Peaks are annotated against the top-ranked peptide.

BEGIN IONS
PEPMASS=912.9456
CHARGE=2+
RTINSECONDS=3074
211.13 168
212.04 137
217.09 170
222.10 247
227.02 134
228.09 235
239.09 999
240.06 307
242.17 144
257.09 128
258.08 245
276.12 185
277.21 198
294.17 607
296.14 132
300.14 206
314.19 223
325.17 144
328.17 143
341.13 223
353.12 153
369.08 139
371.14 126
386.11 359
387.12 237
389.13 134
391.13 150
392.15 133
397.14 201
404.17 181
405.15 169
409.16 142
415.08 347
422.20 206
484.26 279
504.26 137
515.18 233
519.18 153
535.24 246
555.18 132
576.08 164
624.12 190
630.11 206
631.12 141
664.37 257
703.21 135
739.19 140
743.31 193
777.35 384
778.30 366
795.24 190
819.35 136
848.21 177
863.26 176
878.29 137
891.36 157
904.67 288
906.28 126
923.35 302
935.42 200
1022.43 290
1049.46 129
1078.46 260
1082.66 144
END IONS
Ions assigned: {"y2": 294.17, "y3": 409.16, "y7": 777.35, "y8": 878.29, "y9": 935.42, "b2": 239.09, "b3": 386.11, "b4": 515.18, "b5": 630.11, "b6": 743.31, "y2-18": 276.12, "y3-18": 391.13, "y4-18": 504.26, "a2": 211.13}
Best candidate: THFEDLFGTPTGLDFK (0.99)
Mods: none
Matched intensity: 30%
Protein: 2-succinyl-5-enolpyruvyl-6-hydroxy-3-cyclohexene-1-carboxylate synthase (menD, P23970)
Position in protein: 500-515
Precursor neutral mass: 1823.877 Da
Order taken from the database: T1-H2, P10-L13, F15-K16

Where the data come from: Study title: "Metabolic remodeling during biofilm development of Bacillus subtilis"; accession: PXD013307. The specimen is from Bacillus subtilis subsp. subtilis NCIB 3610 = ATCC 6051 = DSM 10. The sample: strain: NCIB 3610; material: pellicle biofilm cells; time: 28 h. Protease for the digest: trypsin. Peptides were fragmented with HCD. MS2 resolution: low (0.5 m/z tolerance).